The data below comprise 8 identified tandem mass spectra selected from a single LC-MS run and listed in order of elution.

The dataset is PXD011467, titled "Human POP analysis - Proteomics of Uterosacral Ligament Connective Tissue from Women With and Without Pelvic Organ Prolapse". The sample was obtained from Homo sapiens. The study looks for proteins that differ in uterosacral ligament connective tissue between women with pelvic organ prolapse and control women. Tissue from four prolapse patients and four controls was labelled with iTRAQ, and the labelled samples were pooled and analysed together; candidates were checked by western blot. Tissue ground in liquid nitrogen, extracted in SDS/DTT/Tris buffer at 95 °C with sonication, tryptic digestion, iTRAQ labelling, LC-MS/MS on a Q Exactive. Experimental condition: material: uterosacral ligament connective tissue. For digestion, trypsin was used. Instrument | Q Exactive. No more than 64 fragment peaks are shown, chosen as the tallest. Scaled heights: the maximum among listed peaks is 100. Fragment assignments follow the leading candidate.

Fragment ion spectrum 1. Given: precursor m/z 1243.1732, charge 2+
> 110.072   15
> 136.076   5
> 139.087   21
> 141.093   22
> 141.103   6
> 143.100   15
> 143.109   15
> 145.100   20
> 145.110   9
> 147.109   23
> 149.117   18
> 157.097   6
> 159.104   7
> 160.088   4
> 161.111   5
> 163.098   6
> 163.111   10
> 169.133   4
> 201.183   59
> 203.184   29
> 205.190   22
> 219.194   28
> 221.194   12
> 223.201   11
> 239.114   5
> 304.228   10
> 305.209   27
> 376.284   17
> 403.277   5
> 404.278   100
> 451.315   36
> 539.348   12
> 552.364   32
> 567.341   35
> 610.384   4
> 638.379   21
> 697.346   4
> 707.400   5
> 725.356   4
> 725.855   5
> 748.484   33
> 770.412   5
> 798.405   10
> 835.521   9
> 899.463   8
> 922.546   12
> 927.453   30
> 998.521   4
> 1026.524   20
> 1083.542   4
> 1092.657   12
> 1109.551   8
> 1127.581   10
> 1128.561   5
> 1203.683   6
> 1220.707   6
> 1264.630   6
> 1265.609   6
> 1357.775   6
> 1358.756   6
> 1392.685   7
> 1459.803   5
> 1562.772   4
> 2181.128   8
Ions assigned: y1 at 451.315 | y2 at 552.364 | y4 at 748.484 | y5 at 835.521 | y6 at 922.546 | y8 at 1092.657 | y9 at 1220.707 | y10 at 1357.775 | b1 at 404.278 | b2 at 567.341 | b3 at 638.379 | b4 at 798.405 | b5 at 927.453 | b6 at 1026.524 | b7 at 1127.581 | b8 at 1264.630 | b9 at 1392.685 | b10^2 at 725.356 | b11 at 1562.772 | y9-NH3 at 1203.683 | b7-H2O at 1109.551 | a1 at 376.284 | a2 at 539.348 | a3 at 610.384 | a4 at 770.412 | a5 at 899.463 | a6 at 998.521 | int TH at 239.114 | imm H at 110.072 | imm Y at 136.076 | cleaved tag at 305.209 | b10^2 13C at 725.855
Potential peptides: {"[iTRAQ8plex]-VYAC[Carbamidomethyl]EVTHQGLSSPVTK[iTRAQ8plex] selected as M+1": "very strong, 99%"}
Residues the ladder does not order: P14-V15

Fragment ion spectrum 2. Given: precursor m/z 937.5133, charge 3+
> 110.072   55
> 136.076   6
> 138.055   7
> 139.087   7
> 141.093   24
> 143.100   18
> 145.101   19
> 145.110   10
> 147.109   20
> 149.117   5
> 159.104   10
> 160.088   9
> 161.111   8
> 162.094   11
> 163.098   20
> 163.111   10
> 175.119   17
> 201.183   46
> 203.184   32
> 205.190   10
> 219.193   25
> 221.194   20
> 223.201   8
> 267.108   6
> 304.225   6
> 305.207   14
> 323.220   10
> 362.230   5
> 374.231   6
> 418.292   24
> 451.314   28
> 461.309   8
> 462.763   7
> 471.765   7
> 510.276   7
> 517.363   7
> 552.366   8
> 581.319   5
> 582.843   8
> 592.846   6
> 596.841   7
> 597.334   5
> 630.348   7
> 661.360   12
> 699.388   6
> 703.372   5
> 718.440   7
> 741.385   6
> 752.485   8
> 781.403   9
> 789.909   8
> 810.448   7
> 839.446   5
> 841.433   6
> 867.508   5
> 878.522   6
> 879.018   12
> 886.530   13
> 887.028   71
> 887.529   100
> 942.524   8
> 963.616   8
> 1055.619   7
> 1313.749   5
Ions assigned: y1 at 451.314 | y2 at 552.366 | y4 at 752.485 | y5 at 867.508 | b1 at 418.292 | b2 at 517.363 | b4 at 718.440 | b6 at 942.524 | b6^2 at 471.765 | b7 at 1055.619 | b8^2 at 596.841 | b9^2 at 661.360 | b6-H2O^2 at 462.763 | b10-NH3^2 at 703.372 | b12-H2O^2 at 789.909 | b13-H2O^2 at 839.446 | imm H at 110.072
Potential peptides: {"[iTRAQ8plex]-LVSNHSLHETSSVFVDSLTK[iTRAQ8plex] selected as M+2": "very strong, 99%"}
Residues the ladder does not order: S3-N4, H5-S6, T10-V15, S17-L18

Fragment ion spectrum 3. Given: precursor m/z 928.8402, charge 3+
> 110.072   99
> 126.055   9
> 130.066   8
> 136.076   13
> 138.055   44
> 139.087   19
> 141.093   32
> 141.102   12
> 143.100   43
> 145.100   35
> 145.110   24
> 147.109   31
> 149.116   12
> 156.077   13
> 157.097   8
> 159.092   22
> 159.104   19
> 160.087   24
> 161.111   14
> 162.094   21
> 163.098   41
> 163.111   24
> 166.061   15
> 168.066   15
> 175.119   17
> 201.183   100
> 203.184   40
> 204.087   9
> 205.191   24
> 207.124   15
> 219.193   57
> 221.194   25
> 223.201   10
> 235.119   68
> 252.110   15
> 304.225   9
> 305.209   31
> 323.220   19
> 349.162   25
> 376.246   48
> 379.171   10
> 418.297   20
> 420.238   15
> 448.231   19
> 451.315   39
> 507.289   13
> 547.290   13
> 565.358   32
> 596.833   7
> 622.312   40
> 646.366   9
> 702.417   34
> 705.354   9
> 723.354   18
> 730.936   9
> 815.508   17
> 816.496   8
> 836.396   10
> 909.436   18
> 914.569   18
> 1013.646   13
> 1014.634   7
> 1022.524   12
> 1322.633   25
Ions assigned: y1 at 451.315 | y2 at 565.358 | y3 at 702.417 | y4 at 815.508 | y5 at 914.569 | y6 at 1013.646 | y10^2 at 730.936 | b1 at 376.246 | b2 at 507.289 | b3 at 622.312 | b4 at 723.354 | b5 at 909.436 | b6 at 1022.524 | b9 at 1322.633 | b4-H2O at 705.354 | int PHN at 349.162 | int PHNV at 448.231 | int PHNVVV at 646.366 | imm H at 110.072 | imm W at 159.092 | cleaved tag at 305.209
Potential peptides: {"[iTRAQ8plex]-AMDTWLNADPHNVVVLHNK[iTRAQ8plex] selected as M+2": "very strong, 98%"}
Residues the ladder does not order: N7-D9, P10-V13

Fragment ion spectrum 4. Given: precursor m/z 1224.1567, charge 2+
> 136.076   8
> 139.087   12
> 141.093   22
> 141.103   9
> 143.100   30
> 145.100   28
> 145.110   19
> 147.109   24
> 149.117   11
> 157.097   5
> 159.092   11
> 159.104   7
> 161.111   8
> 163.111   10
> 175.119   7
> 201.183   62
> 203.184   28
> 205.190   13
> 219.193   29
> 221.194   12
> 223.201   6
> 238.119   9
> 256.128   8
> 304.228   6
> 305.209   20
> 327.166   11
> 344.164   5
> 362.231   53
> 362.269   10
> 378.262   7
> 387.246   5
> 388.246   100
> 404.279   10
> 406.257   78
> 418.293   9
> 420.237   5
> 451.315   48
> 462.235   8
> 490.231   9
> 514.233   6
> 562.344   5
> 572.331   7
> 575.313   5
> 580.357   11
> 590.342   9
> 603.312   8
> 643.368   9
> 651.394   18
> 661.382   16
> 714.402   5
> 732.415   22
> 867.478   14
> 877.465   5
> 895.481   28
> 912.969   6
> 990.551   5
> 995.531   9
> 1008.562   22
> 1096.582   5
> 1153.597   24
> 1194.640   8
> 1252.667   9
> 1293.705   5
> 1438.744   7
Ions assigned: y1 at 451.315 | y2 at 580.357 | y3 at 651.394 | y5 at 867.478 | y7 at 995.531 | y8 at 1096.582 | y9 at 1153.597 | y10 at 1252.667 | y11 at 1438.744 | b1 at 406.257 | b3 at 590.342 | b4 at 661.382 | b5 at 732.415 | b6 at 895.481 | b7 at 1008.562 | b8 at 1194.640 | b9 at 1293.705 | b3-H2O at 572.331 | b4-H2O at 643.368 | b5-H2O at 714.402 | b6-H2O at 877.465 | b7-H2O at 990.551 | a1 at 378.262 | a3 at 562.344 | int PSA-H2O at 238.119 | int PSA at 256.128 | int PSAA at 327.166 | int PSAAY at 490.231 | int PSAAYL at 603.312 | imm Y at 136.076 | imm W at 159.092 | cleaved tag at 305.209
Potential peptides: {"[iTRAQ8plex]-TPSAAYLWVGTGASEAEK[iTRAQ8plex] selected as M+1": "very strong, 99%"}
Residues the ladder does not order: P2-S3, G12-A13, S14-E15

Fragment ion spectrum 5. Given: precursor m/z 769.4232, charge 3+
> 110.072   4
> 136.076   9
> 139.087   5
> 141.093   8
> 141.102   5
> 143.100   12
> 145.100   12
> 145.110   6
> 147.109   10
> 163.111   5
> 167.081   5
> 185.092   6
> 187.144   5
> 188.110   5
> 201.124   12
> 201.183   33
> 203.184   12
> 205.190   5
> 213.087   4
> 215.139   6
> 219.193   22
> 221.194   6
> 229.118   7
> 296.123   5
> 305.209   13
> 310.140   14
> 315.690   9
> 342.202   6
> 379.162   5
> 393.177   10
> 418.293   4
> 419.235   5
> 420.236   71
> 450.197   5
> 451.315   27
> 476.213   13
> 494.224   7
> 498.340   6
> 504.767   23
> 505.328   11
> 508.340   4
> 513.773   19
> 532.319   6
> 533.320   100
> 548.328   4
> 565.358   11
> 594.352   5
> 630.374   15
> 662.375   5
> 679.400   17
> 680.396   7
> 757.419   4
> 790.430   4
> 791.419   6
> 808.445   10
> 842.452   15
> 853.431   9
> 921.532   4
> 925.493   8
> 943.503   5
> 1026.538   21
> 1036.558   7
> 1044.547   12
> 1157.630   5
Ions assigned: y1 at 451.315 | y2 at 565.358 | y3 at 679.400 | y4 at 808.445 | y5 at 921.532 | y6 at 1036.558 | y11^2 at 790.430 | b1 at 420.236 | b2 at 533.320 | b3 at 630.374 | b5 at 842.452 | b6 at 943.503 | b7 at 1044.547 | b8 at 1157.630 | y2-NH3 at 548.328 | y3-NH3 at 662.375 | y4-NH3 at 791.419 | b6-H2O at 925.493 | b7-H2O at 1026.538 | a2 at 505.328 | int PD-CO at 185.092 | int TL-CO at 187.144 | int LD-CO at 201.124 | int PD at 213.087 | int TL at 215.139 | int LD at 229.118 | int PPD at 310.140 | int LLD at 342.202 | cleaved tag at 305.209
Potential peptides: {"[iTRAQ8plex]-DLPPDTTLLDLQ[Deamidated]NNK[iTRAQ8plex]": "strong, 95%"}
Residues the ladder does not order: none

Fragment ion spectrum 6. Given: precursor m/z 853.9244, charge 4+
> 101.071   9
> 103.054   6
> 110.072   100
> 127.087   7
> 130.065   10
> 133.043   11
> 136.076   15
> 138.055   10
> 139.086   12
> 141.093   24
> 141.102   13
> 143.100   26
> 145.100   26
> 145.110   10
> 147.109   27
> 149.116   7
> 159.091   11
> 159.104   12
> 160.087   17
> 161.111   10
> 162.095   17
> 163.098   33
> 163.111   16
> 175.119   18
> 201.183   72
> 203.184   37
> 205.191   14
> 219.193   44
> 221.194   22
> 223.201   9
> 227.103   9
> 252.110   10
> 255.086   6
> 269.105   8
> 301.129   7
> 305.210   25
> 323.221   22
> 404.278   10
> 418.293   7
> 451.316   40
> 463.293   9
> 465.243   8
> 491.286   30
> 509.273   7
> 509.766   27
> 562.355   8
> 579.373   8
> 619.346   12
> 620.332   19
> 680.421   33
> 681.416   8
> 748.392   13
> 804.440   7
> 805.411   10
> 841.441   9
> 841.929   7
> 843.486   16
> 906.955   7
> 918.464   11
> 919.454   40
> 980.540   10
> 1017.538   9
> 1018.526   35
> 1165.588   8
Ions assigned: y1 at 451.316 | y2 at 579.373 | y3 at 680.421 | y4 at 843.486 | y5 at 980.540 | y11^2 at 841.441 | y12^2 at 906.955 | b1 at 491.286 | b2 at 619.346 | b3 at 748.392 | b4 at 805.411 | b5 at 919.454 | b6 at 1018.526 | b7 at 1165.588 | a1 at 463.293 | imm Q at 101.071 | imm H at 110.072 | imm C(cam) at 133.043 | imm Y at 136.076 | imm W at 159.091 | cleaved tag at 305.210
Potential peptides: {"[iTRAQ8plex]-WQEGNVFSC[Carbamidomethyl]SVMHEALHNHYTQK[iTRAQ8plex] selected as M+2": "very strong, 98%"}
Residues the ladder does not order: S8-V11, H13-N18

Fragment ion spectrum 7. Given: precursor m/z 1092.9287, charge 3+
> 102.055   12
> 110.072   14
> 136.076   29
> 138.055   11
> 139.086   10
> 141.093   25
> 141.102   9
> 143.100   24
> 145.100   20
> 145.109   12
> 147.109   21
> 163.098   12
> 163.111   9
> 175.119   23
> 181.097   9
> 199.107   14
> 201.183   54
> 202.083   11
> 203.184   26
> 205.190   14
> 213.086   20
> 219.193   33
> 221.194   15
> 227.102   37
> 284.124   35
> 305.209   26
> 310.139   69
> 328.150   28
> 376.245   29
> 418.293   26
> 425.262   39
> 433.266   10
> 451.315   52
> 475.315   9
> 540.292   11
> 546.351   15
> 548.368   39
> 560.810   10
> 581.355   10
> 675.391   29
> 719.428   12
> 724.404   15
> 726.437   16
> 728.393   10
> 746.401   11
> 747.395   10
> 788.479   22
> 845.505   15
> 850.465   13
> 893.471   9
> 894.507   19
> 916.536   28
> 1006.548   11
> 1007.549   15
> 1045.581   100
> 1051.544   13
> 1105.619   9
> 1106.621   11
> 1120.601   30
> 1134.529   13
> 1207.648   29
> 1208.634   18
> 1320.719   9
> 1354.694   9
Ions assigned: y1 at 175.119 | y3 at 425.262 | y4 at 540.292 | y6 at 724.404 | y8 at 894.507 | y10 at 1120.601 | y10^2 at 560.810 | y11 at 1207.648 | y12 at 1320.719 | b1 at 376.245 | b2 at 433.266 | b3 at 546.351 | b4 at 675.391 | b5 at 788.479 | b6 at 845.505 | b7 at 916.536 | b8 at 1045.581 | y9-NH3 at 1006.548 | b11-H2O at 1354.694 | int PEG at 284.124 | int PET-H2O at 310.139 | int PET at 328.150 | imm E at 102.055 | imm H at 110.072 | cleaved tag at 305.209 | y9-NH3 13C at 1007.549
Potential peptides: {"[iTRAQ8plex]-AGLELGAEPETIVNSGLISPEGLAIDHIR selected as M+1": "very strong, 98%"}
Residues the ladder does not order: P9-L17, P20-E21, G22-L23, A24-I25, H27-I28

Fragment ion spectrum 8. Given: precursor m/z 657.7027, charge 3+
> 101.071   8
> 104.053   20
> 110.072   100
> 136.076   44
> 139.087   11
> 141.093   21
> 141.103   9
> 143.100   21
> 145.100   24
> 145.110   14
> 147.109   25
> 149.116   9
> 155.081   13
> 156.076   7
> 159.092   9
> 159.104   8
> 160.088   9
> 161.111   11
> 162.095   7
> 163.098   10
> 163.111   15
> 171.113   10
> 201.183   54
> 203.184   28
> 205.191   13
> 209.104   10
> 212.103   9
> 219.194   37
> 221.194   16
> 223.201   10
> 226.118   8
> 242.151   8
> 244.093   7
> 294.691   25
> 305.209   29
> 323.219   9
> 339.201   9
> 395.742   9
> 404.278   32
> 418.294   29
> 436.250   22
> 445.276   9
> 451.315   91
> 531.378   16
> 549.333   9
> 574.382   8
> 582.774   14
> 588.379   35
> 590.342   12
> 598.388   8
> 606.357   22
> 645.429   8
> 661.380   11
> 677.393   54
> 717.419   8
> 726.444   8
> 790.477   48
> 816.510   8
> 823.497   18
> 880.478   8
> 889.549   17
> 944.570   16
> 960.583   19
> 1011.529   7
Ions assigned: y1 at 451.315 | y2 at 588.379 | y2^2 at 294.691 | y3 at 717.419 | y4 at 880.478 | y5 at 1011.529 | b1 at 436.250 | b2 at 549.333 | b3 at 606.357 | b4 at 677.393 | b5 at 790.477 | b6 at 889.549 | b7 at 960.583 | int LG at 171.113 | int LGA at 242.151 | imm M at 104.053 | imm H at 110.072 | imm Y at 136.076 | cleaved tag at 305.209
Potential peptides: {"[iTRAQ8plex]-MLGALVAMYEHK[iTRAQ8plex]": "very strong, 99%"}
Residues the ladder does not order: none